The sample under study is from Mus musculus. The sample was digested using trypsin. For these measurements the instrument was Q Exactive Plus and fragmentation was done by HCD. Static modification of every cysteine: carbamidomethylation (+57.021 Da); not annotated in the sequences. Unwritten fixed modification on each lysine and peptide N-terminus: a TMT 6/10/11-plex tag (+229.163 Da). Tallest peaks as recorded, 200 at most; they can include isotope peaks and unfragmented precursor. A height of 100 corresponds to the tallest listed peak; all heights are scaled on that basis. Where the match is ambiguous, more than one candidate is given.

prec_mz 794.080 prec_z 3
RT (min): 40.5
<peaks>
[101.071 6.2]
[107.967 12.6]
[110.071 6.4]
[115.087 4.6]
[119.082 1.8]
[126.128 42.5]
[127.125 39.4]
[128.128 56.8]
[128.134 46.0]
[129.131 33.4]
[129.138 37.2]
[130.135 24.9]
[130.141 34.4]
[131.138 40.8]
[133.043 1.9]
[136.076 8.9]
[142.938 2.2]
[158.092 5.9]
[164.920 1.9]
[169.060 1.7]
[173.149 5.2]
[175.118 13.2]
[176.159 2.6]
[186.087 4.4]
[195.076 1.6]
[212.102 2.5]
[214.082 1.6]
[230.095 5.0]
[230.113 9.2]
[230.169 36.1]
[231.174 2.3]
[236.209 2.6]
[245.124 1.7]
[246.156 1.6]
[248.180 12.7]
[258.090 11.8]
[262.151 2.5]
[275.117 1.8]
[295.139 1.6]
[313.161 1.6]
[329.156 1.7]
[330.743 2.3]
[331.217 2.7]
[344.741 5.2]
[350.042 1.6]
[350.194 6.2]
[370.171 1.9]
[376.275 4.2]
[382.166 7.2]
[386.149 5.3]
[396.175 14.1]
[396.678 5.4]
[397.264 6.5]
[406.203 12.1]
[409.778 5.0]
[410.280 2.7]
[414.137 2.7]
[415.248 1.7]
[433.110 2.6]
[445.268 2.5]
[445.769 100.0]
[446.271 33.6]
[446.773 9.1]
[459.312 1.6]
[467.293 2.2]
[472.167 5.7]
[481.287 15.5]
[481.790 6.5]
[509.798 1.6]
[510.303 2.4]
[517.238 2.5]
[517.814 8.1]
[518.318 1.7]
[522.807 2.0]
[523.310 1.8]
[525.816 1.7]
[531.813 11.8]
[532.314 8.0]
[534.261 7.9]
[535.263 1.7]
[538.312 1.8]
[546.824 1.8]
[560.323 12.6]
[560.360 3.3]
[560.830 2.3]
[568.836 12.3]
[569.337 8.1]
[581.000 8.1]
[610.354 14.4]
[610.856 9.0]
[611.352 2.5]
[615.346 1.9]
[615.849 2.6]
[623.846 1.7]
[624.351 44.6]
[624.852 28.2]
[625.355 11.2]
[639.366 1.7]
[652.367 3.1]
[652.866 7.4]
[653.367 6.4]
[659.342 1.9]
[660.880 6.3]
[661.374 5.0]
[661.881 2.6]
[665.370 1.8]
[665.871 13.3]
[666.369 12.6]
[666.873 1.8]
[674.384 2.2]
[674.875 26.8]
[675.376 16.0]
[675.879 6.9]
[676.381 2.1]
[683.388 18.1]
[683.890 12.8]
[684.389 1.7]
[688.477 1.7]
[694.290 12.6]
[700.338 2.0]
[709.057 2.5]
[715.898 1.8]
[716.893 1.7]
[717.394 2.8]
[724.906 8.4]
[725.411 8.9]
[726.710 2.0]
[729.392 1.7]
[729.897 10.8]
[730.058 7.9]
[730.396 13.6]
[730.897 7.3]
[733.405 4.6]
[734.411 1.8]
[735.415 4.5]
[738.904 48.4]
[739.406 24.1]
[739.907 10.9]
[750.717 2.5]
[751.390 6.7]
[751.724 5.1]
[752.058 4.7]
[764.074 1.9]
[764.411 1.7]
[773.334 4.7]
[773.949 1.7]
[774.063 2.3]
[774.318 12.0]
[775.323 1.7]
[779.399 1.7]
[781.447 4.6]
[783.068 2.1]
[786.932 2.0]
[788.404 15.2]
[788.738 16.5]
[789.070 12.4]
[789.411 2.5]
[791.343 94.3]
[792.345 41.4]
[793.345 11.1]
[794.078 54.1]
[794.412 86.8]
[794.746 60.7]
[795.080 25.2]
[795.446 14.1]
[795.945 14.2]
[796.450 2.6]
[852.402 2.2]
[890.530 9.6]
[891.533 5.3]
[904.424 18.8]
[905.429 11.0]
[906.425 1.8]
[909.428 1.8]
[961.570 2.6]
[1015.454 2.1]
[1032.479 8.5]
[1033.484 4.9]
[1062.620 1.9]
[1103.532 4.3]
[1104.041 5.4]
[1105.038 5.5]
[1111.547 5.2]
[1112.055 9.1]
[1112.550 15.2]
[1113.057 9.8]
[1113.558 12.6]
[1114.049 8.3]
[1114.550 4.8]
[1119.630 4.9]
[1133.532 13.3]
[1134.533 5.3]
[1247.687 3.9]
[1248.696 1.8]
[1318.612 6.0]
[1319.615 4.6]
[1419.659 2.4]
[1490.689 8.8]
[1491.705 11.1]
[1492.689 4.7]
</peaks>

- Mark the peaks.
  b4^2 at 445.769 | y7 at 791.343 | prec^3 13C at 794.412 | prec^3 13C2 at 794.746 | tag reporter at 128.128 | prec^3 at 794.078 | b10^2 at 738.904 | tag reporter at 128.134 | b8^2 at 624.351 | tag reporter at 126.128 | y7 13C at 792.345 | tag reporter at 131.138 | tag reporter at 127.125 | tag reporter at 129.138 | whole tag at 230.169 | tag reporter at 130.141 | b4^2 13C at 446.271 | tag reporter at 129.131 | b8^2 13C at 624.852 | b9^2 at 674.875 | prec^3 13C3 at 795.080 | tag reporter at 130.135 | b10^2 13C at 739.406 | y8 at 904.424 | prec-17^3 13C at 788.738 | b9^2 13C at 675.376 | b5^2 at 481.287 | prec-17^3 at 788.404 | y7^2 at 396.175 | b10-17^2 at 730.396 | y10 at 1133.532 | b9-18^2 at 665.871 | y1 at 175.118 | b9-18^2 13C at 666.369 | y6 at 694.290 | b7^2 at 560.323 | prec-17^3 13C2 at 789.070 | y4 at 406.203 | y7-17 at 774.318 | internal PC at 258.090 | b6^2 at 531.813 | b8^2 13C2 at 625.355 | y14 13C at 1491.705 | y7 13C2 at 793.345 | y8 13C at 905.429 | b10^2 13C2 at 739.907 | b10-18^2 at 729.897 | b4 at 890.530 | internal QT at 230.113 | b4^2 13C2 at 446.773 | y14 at 1490.689 | y9 at 1032.479 | b6^2 13C at 532.314 | y5 at 534.261 | b10-17^2 13C at 730.897 | b9^2 13C2 at 675.879 | b5^2 13C at 481.790 | immonium Q at 101.071 | y12 at 1318.612 | y1-17 at 158.092 | y7^2 13C at 396.678 | internal PCQ at 386.149 | b4 13C at 891.533 | y10 13C at 1134.533 | b2^2 at 344.741 | internal PC-28 at 230.095 | y9 13C at 1033.484 | b7 at 1119.630 | y7-18 at 773.334 | y12 13C at 1319.615 | internal GQ at 186.087 | b8 at 1247.687 | b1 at 331.217 | b5 at 961.570 | b8-18^2 13C at 615.849 | y5-17 at 517.238 | y2 at 262.151 | prec-17^3 13C3 at 789.411 | internal QT-18 at 212.102 | y13 at 1419.659 | whole tag 13C at 231.174 | y9-17 at 1015.454 | b9^2 13C3 at 676.381 | b11-17^2 at 786.932 | b6-18^2 at 522.807 | immonium C(cam) at 133.043 | b6 at 1062.620 | b8-18^2 at 615.346 | b8 13C at 1248.696 | b6-18^2 13C at 523.310 | b9-18^2 13C2 at 666.873 | y8 13C2 at 906.425 | y5 13C at 535.263 | y7-17 13C at 775.323 | b2 at 688.477 | y2-17 at 245.124

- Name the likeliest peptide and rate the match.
  TKSDATGQTQLPCQGSSR, very high

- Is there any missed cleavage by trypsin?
  1, located after K2.

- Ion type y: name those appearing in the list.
  y1, y2, y4, y5, y6, y7, y8, y9, y10, y12, y13 and y14.

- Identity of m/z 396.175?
  m/z 396.175 represents y7^2, namely the last 7 residues (PCQGSSR), charge 2+.

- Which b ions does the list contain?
  b1, b2, b4, b5, b6, b7, b8, b9 and b10.